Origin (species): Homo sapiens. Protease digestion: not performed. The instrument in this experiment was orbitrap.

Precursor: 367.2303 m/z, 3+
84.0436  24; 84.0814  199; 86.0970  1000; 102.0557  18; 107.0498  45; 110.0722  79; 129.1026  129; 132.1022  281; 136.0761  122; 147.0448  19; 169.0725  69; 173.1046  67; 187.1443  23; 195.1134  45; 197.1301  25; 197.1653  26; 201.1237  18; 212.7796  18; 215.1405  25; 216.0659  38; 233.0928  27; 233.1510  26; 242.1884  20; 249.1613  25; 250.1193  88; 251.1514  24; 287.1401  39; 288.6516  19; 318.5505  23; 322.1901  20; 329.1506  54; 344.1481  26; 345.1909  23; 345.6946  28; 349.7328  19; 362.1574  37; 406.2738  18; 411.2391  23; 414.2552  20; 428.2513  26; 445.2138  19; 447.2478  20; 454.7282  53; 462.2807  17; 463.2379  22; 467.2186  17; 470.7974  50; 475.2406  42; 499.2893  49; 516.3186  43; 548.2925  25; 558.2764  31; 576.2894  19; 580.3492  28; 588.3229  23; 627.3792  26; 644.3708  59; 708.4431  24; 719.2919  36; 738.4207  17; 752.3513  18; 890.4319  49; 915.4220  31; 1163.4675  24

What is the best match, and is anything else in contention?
{"KLQEKVELL": "firm, 99%"}

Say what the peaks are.
84.0436 imm. E-H2O; 84.0814 imm. K-NH3; 86.0970 imm. L/I; 102.0557 imm. E; 132.1022 y1; 242.1884 b2; 428.2513 b7++; 499.2893 b4; 627.3792 b5; 708.4431 b6-H2O